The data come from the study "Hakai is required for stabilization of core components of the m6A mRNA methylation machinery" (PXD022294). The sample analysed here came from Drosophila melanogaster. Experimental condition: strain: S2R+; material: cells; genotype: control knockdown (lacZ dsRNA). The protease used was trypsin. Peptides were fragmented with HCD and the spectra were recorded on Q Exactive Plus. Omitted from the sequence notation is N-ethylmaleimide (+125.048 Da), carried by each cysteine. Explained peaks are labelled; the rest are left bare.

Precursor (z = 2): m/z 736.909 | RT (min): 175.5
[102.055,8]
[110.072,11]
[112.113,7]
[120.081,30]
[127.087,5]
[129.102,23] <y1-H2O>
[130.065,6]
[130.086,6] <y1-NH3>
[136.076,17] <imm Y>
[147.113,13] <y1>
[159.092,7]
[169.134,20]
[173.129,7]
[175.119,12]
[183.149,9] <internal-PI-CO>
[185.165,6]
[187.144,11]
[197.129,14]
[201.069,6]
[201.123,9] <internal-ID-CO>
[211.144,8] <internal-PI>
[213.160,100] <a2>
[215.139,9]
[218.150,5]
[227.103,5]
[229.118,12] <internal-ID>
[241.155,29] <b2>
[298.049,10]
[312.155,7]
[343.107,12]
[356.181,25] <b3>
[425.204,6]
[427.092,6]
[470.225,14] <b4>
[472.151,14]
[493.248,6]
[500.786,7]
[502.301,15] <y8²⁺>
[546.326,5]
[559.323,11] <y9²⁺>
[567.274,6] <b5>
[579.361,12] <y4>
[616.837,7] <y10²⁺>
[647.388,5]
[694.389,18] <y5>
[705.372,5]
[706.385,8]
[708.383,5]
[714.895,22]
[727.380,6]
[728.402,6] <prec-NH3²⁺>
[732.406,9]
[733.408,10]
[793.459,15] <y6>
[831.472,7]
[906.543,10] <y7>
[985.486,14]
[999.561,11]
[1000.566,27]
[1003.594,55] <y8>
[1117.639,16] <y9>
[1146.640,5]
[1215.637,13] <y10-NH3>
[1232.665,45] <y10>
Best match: [Delta:H(2)C(2)]-TIDNPIVDLYRK (0.70)
Observed mass: 1471.803 Da